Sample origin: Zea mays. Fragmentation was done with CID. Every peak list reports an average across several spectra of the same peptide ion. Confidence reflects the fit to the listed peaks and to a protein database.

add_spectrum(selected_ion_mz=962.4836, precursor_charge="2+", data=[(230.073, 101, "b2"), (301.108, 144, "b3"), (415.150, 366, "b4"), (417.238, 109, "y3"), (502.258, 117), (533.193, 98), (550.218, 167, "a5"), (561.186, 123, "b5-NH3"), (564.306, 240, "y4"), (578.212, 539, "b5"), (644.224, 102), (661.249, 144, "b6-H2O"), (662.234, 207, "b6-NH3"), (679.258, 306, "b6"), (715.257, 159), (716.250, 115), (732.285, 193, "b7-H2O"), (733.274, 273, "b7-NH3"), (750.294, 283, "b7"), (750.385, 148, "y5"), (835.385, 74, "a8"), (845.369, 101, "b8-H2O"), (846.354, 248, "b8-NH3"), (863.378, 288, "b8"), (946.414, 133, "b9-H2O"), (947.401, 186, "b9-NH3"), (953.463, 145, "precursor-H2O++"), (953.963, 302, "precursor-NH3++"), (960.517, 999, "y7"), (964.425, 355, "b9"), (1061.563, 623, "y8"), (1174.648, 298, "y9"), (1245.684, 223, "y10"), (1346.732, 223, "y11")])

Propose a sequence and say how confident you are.
1) NDANYTALTPLWFLER 0.99

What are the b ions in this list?
b2, b3, b4, b5, b6, b7, b8 and b9.